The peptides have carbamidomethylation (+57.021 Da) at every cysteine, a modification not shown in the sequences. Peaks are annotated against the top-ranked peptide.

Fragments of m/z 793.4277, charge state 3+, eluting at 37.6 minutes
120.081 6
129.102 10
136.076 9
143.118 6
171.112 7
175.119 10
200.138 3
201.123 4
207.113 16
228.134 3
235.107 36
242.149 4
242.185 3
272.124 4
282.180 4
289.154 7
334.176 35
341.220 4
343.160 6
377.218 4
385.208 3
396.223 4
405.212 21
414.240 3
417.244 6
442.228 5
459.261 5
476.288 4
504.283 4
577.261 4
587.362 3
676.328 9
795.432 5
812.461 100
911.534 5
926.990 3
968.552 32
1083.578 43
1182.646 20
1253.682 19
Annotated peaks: y(1) +R at 175.119; y(3) +LE at 417.244; y(7) at 812.461; y(8) +V at 911.534; y(9) +G at 968.552; y(10) +D at 1083.578; y(11) +V at 1182.646; y(12) +A at 1253.682; b(2) +LN at 228.134; y(7)-NH3 at 795.432; a(2) at 200.138; int(VA-CO) at 143.118; int(VA) at 171.112; int(AY-CO) at 207.113; int(AY) at 235.107; int(VDG) at 272.124; int(AYV) at 334.176; int(AVDG) at 343.160; int(VAVD) at 385.208; int(PQGI) at 396.223; int(AYVA) at 405.212; imm(Y) at 136.076
Proposed sequence: LNGVHDRAYVAVDGVPQGILER, strong
Molecular formula: C104H168N32O32
Mass error: +4.6 ppm
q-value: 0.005
Protein: Beta-galactosidase (GLB1, A0A3Q2ID54)
Protein positions: 448-469
Organism: Equus caballus
Neutral mass: 2377.261 Da
Peptide ends: one end was not made by the enzyme
Order not shown by the fragments: L1-N2, G3-V10, P16-I19, L20-E21

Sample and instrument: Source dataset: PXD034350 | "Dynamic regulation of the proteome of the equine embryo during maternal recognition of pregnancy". Taxonomy: Equus caballus. Experimental condition: material: embryo (conceptus). The protease used was trypsin. Instrument used: Q Exactive HF. Fragmentation used: HCD.